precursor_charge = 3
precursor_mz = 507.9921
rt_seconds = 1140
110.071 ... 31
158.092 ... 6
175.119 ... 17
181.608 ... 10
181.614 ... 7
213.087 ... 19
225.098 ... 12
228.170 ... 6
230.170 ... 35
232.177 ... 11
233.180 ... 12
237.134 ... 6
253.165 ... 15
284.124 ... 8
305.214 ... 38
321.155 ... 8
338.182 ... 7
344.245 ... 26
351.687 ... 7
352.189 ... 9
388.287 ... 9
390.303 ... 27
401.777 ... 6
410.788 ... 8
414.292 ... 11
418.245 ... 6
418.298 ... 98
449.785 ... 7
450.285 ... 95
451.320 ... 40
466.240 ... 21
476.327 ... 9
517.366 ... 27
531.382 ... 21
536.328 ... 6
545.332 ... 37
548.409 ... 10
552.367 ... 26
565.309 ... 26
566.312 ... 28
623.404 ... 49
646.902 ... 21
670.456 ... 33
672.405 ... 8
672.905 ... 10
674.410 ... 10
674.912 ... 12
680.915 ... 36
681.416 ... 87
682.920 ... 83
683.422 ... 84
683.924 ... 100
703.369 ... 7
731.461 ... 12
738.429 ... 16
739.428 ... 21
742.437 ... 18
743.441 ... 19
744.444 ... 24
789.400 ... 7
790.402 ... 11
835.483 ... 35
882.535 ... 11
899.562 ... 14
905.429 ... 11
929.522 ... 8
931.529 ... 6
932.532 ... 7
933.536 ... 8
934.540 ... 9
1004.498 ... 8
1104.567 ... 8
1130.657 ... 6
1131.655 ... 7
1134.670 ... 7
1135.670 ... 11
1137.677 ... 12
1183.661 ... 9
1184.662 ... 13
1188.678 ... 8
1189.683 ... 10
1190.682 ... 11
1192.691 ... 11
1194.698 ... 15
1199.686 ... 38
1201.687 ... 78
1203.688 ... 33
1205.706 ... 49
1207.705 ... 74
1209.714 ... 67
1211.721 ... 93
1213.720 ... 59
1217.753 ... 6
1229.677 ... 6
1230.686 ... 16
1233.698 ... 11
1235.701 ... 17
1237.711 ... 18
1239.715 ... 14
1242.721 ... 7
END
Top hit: [+304.2071]-ILRPDATK[+304.2071] - 99%
Modified residues: a TMTpro tag on the N-terminus and a TMTpro tag on K8; Molecular formula: C56[13C]14H122N14[15N]4O18; Matched intensity: 24%; Bonds covered: 7 of 7
Fragment ions:
* 451.32 = y1
* 552.37 = y2
* 623.40 = y3
* 738.43 = y4
* 835.48 = y5
* 418.25 = y5^2
* 418.30 = b1
* 531.38 = b2
* 344.25 = b3^2
* 899.56 = b5
* 450.29 = b5^2
* 536.33 = b7^2
* 670.46 = b3-17
* 882.54 = b5-17
* 390.30 = a1
* 284.12 = int. PDA
* 305.21 = intact tag
Further peaks fit a co-eluting peptide: [+304.2071]-LVVDSHVQYR [z=3] - y1 175.12, y2 338.18, y3 466.24, b2 517.37, y4 565.31, b4 731.46, y6 789.40

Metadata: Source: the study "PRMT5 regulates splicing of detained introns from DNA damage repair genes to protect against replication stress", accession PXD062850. The specimen is from Homo sapiens. Urea lysis, reduction and alkylation, chloroform-methanol precipitation, LysC/trypsin digestion, TMT labelling, basic pH reversed-phase fractionation (96 concatenated to 24, 12 analysed), LC-MS/MS on Orbitrap Eclipse. The sample: material: Merkel cell carcinoma cells. The digesting enzyme was trypsin. The peptide ions were fragmented by HCD; the mass spectrometer was Orbitrap Eclipse.